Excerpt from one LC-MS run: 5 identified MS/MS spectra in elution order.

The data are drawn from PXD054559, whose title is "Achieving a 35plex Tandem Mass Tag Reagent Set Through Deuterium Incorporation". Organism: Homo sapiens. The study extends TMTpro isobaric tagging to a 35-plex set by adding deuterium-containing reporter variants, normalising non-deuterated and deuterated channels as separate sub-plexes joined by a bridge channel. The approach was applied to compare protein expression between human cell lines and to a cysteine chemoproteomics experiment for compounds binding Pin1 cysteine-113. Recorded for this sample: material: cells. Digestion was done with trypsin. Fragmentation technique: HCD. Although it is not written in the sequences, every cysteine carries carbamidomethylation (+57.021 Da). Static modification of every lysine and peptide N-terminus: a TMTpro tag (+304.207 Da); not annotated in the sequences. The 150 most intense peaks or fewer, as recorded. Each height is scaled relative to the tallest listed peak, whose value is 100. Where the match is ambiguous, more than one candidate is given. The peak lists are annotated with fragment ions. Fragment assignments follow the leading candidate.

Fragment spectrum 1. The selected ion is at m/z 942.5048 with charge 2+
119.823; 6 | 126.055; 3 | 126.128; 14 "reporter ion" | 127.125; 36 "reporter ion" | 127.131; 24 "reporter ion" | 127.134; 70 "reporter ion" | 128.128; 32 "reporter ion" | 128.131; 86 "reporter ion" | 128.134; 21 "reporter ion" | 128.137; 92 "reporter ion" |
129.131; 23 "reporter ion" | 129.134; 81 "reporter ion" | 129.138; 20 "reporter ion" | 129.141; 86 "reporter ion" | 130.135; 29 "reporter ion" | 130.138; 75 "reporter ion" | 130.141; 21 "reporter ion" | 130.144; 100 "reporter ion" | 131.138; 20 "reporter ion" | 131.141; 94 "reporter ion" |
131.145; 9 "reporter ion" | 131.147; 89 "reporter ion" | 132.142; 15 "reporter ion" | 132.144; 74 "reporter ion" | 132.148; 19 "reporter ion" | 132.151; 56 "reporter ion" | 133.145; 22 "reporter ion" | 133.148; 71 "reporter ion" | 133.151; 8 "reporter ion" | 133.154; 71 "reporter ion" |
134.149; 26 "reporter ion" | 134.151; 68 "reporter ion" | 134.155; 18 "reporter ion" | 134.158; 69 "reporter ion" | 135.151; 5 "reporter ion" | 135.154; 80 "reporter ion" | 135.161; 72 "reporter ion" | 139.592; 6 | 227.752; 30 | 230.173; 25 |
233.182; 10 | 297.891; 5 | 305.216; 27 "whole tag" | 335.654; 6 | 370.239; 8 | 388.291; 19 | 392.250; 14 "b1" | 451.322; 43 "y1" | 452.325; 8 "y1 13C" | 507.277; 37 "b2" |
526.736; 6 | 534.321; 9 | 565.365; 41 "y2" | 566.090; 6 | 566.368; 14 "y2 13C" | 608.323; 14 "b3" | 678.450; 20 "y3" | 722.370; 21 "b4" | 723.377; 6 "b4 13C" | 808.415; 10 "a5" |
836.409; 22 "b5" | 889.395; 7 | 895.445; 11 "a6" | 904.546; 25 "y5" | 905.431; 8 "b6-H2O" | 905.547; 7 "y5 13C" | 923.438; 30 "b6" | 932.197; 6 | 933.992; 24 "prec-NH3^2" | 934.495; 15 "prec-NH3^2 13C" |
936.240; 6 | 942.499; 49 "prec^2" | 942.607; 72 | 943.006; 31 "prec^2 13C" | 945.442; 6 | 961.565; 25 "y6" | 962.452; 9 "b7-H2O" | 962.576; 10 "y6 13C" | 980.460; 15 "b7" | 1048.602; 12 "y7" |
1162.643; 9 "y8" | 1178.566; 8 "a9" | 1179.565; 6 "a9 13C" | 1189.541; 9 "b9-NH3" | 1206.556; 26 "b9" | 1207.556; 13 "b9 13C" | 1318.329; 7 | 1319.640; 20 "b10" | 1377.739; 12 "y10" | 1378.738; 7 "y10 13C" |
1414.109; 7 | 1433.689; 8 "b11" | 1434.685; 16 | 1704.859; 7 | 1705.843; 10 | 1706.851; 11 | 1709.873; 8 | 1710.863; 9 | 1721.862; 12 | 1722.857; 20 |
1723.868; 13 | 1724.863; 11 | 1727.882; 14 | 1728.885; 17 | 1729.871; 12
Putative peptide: SDTNNSGPEINK, 99%
Cleavages seen: 10 of 11; Taxon: Homo sapiens; Residues the ladder does not order: P8-E9

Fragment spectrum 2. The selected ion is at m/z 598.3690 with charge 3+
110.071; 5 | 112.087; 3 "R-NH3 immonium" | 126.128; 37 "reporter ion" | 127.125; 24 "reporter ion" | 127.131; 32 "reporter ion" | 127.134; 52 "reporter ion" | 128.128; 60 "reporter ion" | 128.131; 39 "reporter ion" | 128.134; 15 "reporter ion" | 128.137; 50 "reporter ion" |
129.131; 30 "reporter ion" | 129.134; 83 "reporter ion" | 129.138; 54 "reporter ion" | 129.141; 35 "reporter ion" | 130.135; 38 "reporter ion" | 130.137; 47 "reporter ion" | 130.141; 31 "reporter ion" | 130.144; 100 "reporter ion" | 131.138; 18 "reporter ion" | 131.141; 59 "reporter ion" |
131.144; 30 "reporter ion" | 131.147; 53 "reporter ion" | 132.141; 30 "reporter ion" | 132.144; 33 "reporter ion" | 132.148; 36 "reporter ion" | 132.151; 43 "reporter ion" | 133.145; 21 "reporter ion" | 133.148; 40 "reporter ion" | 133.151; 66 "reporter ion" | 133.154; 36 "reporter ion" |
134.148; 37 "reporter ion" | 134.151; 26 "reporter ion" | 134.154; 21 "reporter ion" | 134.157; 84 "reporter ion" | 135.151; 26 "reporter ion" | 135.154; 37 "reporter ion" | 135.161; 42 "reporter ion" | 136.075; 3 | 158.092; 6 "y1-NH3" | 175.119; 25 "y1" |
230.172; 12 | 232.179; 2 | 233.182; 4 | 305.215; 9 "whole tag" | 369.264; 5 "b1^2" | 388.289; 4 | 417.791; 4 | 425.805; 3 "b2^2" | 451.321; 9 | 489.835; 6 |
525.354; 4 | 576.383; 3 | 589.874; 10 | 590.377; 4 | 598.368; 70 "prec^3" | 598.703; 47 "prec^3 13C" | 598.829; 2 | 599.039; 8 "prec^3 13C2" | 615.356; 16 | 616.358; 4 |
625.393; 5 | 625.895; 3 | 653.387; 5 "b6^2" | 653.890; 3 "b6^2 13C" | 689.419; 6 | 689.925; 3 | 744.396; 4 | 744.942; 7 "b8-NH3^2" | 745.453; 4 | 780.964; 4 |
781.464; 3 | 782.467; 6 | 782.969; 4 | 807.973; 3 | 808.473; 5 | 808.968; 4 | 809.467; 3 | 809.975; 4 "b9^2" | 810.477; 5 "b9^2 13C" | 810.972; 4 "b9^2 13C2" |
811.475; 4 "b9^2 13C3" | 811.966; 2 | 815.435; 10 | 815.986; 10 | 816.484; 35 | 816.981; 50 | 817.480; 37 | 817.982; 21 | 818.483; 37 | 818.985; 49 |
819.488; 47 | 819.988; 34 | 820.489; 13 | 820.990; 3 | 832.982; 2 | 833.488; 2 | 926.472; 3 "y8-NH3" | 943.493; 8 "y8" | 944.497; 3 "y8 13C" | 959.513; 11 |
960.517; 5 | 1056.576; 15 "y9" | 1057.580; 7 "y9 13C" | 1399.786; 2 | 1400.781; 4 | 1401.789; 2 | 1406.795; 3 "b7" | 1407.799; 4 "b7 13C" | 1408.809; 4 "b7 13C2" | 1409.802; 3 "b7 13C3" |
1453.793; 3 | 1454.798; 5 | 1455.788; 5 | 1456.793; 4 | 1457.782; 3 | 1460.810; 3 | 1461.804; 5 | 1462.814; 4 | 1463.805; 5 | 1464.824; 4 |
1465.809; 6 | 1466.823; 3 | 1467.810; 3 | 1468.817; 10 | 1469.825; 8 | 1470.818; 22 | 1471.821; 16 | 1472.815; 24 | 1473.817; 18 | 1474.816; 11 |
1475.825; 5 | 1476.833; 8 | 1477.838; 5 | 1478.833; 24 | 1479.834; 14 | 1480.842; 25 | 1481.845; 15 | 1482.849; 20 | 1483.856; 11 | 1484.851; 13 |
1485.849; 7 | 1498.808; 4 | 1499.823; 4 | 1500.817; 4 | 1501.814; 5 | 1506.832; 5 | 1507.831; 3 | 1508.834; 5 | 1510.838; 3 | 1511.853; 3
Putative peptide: KIDPDQTVIR, 85%
Cleavages seen: 5 of 9; Taxon: Homo sapiens; Residues the ladder does not order: D3-Q6, V8-I9

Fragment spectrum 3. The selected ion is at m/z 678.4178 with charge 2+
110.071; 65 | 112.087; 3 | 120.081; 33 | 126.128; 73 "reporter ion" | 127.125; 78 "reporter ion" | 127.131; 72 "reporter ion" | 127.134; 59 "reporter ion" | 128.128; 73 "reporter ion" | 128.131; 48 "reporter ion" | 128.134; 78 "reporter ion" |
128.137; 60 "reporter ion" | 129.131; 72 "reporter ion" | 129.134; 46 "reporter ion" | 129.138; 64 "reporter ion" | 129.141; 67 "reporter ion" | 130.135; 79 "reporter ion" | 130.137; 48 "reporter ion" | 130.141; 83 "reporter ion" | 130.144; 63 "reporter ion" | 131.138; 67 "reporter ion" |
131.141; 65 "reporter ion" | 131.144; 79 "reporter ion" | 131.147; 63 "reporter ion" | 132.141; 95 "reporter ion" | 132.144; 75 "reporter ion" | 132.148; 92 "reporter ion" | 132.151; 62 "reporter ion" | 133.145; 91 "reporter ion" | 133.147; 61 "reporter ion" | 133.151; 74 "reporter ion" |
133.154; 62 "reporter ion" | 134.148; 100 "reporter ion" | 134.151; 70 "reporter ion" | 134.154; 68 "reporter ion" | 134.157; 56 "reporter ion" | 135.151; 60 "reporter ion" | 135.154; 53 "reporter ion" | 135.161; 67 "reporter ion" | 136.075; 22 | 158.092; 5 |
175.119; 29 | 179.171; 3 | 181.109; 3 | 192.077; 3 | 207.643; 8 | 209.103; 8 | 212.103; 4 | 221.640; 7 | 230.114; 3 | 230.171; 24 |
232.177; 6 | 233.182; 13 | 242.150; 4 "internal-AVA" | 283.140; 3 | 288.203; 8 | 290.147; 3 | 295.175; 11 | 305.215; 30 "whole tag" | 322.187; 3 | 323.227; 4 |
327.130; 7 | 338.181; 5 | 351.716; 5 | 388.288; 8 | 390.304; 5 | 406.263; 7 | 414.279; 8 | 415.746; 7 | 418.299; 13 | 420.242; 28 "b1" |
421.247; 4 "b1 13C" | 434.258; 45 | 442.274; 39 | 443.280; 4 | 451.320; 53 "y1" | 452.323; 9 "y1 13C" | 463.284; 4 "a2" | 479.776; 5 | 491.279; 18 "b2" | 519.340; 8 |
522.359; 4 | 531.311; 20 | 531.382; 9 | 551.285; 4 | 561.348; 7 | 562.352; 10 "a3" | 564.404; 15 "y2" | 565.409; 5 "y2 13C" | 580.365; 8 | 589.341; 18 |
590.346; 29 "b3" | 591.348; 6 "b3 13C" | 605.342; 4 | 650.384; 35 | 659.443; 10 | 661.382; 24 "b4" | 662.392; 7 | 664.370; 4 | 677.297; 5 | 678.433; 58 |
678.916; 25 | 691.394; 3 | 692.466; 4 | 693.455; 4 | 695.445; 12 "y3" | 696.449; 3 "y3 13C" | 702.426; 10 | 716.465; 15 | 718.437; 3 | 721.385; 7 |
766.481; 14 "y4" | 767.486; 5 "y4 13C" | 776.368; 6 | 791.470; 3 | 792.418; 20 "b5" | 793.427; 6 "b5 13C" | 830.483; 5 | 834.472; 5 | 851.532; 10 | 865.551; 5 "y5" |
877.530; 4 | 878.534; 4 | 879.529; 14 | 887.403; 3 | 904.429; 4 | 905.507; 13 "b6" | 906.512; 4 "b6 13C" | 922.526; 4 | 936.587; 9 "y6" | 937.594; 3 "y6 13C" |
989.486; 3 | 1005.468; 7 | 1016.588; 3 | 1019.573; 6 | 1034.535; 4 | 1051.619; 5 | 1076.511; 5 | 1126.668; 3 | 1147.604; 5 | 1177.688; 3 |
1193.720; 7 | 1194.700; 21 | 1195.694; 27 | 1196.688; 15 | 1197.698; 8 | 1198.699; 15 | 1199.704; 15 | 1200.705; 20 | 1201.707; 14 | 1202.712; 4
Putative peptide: DAVAMLK, 99%
Cleavages seen: 6 of 6; Taxon: Homo sapiens; Residues the ladder does not order: none
Probably mixed in: LLQGYHPNDIEK, 3+, precursor 679.06. Ions: b2 = 531.382 | y2 = 580.365 | b3 = 659.443 | b4 = 716.465 | b5 = 879.529 | b6 = 1016.588 | y6 = 1019.573

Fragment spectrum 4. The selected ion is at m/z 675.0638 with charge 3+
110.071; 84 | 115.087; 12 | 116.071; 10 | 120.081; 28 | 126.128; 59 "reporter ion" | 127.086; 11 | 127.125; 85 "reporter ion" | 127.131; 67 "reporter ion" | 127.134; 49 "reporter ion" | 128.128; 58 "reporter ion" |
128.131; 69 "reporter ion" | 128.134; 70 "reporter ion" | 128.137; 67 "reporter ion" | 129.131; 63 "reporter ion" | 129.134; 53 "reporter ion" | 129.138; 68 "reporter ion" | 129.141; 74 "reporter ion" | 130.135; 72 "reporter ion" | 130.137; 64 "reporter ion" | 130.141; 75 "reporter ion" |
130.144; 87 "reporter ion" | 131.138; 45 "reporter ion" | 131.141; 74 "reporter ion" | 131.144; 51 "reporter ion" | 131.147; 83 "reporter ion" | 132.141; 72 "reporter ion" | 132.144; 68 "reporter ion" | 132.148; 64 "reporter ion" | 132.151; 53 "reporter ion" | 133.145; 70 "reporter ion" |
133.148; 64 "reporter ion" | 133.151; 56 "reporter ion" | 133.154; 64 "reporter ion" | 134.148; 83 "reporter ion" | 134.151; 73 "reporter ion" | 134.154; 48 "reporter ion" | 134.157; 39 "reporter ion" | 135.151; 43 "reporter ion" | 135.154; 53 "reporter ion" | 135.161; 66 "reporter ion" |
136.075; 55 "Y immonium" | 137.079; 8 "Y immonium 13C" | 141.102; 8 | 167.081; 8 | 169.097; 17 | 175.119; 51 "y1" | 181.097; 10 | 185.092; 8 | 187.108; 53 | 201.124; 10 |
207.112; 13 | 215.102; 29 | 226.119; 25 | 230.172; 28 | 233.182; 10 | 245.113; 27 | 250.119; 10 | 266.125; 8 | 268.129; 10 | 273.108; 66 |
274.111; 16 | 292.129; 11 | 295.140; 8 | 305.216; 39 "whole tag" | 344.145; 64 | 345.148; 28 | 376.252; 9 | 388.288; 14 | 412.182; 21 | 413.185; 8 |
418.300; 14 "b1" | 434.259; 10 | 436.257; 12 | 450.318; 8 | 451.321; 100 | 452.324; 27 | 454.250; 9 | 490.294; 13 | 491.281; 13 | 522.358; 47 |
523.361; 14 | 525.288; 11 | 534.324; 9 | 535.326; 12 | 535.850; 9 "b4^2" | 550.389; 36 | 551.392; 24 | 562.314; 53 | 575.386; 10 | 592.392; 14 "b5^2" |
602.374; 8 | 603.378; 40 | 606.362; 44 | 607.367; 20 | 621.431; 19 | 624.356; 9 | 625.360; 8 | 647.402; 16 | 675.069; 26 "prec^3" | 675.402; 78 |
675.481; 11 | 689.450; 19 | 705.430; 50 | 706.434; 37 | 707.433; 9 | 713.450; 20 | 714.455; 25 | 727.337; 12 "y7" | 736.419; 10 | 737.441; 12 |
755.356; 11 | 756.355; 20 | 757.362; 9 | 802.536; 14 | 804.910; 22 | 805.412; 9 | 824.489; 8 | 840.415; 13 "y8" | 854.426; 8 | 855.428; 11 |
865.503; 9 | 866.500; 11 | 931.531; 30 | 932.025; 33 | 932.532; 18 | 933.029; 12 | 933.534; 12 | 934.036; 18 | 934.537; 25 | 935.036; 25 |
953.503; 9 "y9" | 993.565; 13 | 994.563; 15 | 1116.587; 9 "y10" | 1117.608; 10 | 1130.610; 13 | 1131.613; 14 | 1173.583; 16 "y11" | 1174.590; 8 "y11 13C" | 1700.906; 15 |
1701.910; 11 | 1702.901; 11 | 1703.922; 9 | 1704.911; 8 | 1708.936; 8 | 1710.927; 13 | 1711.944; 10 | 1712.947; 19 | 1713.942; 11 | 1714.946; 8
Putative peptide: LKGYLISGSSYAR, 90%
Cleavages seen: 7 of 12; Taxon: Homo sapiens; Residues the ladder does not order: S7-A12

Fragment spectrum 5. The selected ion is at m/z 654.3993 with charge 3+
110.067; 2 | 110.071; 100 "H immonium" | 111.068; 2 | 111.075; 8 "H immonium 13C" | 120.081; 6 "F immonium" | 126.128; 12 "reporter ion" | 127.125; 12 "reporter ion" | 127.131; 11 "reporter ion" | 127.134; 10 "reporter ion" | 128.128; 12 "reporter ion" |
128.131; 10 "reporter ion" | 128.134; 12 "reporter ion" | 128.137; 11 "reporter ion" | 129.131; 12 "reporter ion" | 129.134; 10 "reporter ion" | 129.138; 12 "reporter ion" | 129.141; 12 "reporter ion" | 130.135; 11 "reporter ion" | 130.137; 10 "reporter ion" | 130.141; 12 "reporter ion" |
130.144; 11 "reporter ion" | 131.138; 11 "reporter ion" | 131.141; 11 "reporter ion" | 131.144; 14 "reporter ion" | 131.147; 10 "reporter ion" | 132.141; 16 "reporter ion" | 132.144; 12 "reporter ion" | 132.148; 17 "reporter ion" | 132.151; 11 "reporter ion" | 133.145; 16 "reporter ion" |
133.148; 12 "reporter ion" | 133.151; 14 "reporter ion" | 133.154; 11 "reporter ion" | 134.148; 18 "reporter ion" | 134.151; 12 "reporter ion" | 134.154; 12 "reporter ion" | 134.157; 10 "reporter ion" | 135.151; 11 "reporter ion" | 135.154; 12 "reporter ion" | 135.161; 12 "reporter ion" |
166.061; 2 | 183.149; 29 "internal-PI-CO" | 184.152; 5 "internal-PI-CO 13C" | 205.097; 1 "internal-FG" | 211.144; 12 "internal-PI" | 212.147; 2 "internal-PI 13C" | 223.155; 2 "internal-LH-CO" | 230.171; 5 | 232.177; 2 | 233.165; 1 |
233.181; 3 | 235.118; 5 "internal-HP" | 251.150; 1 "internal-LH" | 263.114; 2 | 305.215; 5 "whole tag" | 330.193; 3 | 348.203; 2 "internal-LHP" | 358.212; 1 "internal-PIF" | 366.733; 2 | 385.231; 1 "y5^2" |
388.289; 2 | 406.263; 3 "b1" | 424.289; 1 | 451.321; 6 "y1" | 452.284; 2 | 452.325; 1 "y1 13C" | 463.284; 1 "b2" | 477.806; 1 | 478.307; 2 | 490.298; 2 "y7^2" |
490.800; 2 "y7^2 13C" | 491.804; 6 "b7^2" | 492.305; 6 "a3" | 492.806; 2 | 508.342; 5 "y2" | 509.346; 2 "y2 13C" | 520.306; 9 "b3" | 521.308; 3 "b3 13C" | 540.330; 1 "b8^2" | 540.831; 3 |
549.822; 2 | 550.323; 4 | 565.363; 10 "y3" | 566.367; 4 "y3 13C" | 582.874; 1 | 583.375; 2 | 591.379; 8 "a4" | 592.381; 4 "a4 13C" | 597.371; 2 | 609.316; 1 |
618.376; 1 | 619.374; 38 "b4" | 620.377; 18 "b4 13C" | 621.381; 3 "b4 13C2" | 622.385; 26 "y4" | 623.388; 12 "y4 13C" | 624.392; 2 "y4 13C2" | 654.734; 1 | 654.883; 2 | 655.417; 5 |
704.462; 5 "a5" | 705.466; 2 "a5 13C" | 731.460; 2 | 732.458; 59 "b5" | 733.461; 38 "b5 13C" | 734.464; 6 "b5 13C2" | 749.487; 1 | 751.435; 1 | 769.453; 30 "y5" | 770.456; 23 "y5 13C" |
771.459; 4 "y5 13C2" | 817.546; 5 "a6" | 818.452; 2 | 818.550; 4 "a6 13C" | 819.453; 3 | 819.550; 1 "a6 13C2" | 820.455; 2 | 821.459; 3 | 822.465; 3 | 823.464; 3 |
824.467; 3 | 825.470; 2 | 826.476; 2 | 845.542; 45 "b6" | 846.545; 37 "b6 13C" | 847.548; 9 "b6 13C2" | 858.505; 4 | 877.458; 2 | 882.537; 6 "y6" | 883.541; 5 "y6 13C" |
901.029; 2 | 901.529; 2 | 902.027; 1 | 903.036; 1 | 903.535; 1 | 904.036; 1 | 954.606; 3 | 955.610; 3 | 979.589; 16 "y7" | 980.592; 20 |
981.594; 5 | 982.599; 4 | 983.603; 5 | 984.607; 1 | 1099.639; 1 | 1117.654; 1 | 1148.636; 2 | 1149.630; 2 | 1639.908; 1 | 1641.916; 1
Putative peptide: TGGVLLHPIFGGGK, 99%
Cleavages seen: 13 of 13; Taxon: Homo sapiens; Residues the ladder does not order: none